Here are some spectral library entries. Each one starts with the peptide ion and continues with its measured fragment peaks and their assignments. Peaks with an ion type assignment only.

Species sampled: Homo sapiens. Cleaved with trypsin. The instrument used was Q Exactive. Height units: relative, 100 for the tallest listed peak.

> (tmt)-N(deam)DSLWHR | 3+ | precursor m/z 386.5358
110.07:84.4 (immonium H)
112.09:8.3 (immonium R-NH3)
158.09:12.7 (y1-NH3)
159.09:100.0 (immonium W)
175.12:81.3 (y1)
230.17:85.7 (cleaved tag)
295.15:15.4 (y2-NH3)
312.18:44.7 (y2)
324.15:17.0 (internal WH)
345.20:58.9 (b1)
460.22:92.7 (b2)
498.26:43.7 (y3)
519.26:46.2 (a3)
529.25:10.4 (b3-H2O)
547.26:48.1 (b3)
ID confidence: near certain, 99%

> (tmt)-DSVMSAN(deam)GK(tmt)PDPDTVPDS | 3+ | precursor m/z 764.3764
185.09:58.8 (internal PD-CO)
203.07:12.3 (y2-H2O)
213.09:90.7 (internal PD)
221.08:10.1 (y2)
230.17:100.0 (cleaved tag)
300.12:15.7 (y3-H2O)
318.13:73.2 (y3)
345.20:28.3 (b1)
404.23:13.2 (a2)
415.28:18.2 (internal GK(tmt))
432.23:37.6 (b2)
503.30:20.6 (a3)
530.31:8.3 (internal N(deam)GK(tmt))
531.30:35.7 (b3)
627.36:36.4 (internal N(deam)GK(tmt)P)
662.33:28.3 (b4)
675.36:12.9 (b9 2+)
731.36:7.7 (b5-H2O)
749.37:15.3 (b5)
781.40:45.1 (b11 2+)
820.40:11.0 (b6)
887.44:10.9 (b13 2+)
935.43:36.5 (b7)
ID confidence: near certain, 99%

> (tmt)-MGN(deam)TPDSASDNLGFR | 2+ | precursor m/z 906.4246
112.09:8.6 (immonium R-NH3)
120.08:20.3 (immonium F)
158.09:12.4 (y1-NH3)
175.12:35.8 (y1)
213.09:13.1 (internal PD)
228.13:6.5 (internal NL)
230.17:100.0 (cleaved tag)
333.21:25.8 (a1)
361.21:17.8 (b1)
362.18:6.8 (y3-NH3)
418.23:20.5 (b2)
533.26:96.5 (b3)
589.31:9.1 (y5-NH3)
606.33:47.0 (y5)
634.30:22.9 (b4)
846.39:8.2 (b6)
966.46:28.6 (y9)
1279.59:8.0 (y12)
ID confidence: near certain, 99%

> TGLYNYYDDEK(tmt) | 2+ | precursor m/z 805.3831
136.08:100.0 (immonium Y)
159.08:23.6 (b2)
230.17:73.0 (cleaved tag)
250.12:15.9 (internal YN-CO)
254.15:4.4 (b3-H2O)
272.16:23.2 (b3)
278.11:25.0 (internal YN)
376.27:44.5 (y1)
487.31:9.1 (y2-H2O)
505.32:52.0 (y2)
532.24:4.1 (b5-NH3)
620.34:35.8 (y3)
735.37:35.9 (y4)
898.43:38.5 (y5)
1061.50:14.0 (y6)
1175.54:7.8 (y7)
ID confidence: near certain, 99%

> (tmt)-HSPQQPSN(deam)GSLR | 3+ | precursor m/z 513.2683
110.07:22.4 (immonium H)
157.10:11.7 (internal SP-CO)
158.09:12.7 (y1-NH3)
175.12:43.8 (y1)
184.12:11.1 (b1 2+)
185.09:7.4 (internal SP)
218.63:7.8 (b2-H2O 2+)
226.12:17.0 (internal PQ)
227.63:10.8 (b2 2+)
230.17:68.2 (cleaved tag)
271.18:12.9 (y2-NH3)
276.16:8.0 (b3 2+)
339.23:21.2 (a1)
340.19:13.5 (b4 2+)
367.23:63.9 (b1)
415.23:10.4 (y4-NH3)
426.27:27.8 (a2)
432.26:100.0 (y4)
436.25:26.8 (b2-H2O)
454.26:96.1 (b2)
530.25:10.5 (y5-NH3)
547.28:41.5 (y5)
634.31:32.9 (y6)
651.38:14.9 (a4)
679.37:24.0 (b4)
731.37:42.0 (y7)
842.40:9.1 (y8-NH3)
ID confidence: near certain, 99%